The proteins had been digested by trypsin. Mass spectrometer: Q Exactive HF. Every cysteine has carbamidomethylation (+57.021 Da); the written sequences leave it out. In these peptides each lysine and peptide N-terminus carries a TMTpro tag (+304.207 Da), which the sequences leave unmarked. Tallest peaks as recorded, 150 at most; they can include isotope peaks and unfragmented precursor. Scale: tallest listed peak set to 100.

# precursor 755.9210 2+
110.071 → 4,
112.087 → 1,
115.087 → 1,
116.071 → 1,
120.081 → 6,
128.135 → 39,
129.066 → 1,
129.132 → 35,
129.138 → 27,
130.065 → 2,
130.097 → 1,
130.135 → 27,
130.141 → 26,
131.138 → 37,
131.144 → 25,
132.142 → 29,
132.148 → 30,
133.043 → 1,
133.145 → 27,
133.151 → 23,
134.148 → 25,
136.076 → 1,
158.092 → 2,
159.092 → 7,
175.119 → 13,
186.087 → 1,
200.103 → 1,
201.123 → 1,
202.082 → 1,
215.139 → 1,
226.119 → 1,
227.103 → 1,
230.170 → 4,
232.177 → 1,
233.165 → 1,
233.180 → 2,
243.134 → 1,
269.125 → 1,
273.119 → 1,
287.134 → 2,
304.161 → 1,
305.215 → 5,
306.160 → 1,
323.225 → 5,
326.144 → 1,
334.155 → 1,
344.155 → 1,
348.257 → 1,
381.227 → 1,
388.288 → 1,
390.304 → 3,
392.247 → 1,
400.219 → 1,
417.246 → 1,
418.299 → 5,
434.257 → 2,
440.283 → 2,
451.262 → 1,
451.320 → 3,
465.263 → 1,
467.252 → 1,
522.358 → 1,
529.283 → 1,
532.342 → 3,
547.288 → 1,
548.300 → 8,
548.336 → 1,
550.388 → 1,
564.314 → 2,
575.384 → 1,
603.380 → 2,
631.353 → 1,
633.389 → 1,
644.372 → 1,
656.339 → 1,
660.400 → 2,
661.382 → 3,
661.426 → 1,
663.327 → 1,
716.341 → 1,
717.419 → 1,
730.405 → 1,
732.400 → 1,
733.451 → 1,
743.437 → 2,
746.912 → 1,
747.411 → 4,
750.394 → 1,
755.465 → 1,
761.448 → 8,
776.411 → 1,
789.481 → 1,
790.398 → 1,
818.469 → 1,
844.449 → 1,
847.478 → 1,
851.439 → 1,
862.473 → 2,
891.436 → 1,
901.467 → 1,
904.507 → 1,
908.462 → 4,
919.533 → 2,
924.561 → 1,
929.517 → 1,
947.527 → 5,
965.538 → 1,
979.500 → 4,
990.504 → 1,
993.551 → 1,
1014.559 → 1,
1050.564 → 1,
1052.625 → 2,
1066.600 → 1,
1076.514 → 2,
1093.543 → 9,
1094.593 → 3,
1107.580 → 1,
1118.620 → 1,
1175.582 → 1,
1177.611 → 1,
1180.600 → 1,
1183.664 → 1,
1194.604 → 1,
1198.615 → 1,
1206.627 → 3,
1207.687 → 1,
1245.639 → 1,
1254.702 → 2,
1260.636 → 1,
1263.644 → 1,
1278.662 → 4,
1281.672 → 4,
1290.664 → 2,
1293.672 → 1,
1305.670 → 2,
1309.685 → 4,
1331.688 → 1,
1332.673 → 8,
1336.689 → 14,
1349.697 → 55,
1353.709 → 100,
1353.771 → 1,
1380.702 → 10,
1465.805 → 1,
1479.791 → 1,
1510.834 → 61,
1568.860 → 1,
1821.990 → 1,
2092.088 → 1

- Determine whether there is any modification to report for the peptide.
  The answer is no.

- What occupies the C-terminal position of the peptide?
  R, arginine.

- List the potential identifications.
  {"LNAGTWFLER": "99%"}

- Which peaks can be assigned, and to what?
  precursor 1510.83
tag reporter 128.14
tag reporter 131.14
tag reporter 129.13
tag reporter 132.15
tag reporter 132.14
tag reporter 133.15
tag reporter 130.14
tag reporter 129.14
tag reporter 130.14
tag reporter 134.15
tag reporter 131.14
tag reporter 133.15
y1 175.12
y9 1093.54
b5 761.45
immonium W 159.09
immonium F 120.08
b6 947.53
b1 418.30
whole tag 305.22
y8 979.50
y7 908.46
precursor-NH3^2 747.41
b2 532.34
a1 390.30
b7 1094.59
b5-H2O 743.44
y9-NH3 1076.51
b4 660.40
b3 603.38
y1-NH3 158.09
y2-NH3 287.13
y4 564.31
a6 919.53
y5 750.39
b8 1207.69
precursor-H2O^2 746.91
immonium R-NH3 112.09
y3 417.25
y3-NH3 400.22
b6-H2O 929.52
y4-NH3 547.29
y6 851.44
a7 1066.60
y2 304.16
a5 733.45
int. NAGT 344.16
a3 575.38
y7-NH3 891.44
Further peaks fit a co-eluting peptide: NEDLVDPSLDPNVYITR, 3+, precursor 755.40. Ions: b2 548.30, b3 663.33, b4 776.41, y7 862.47, b6 990.50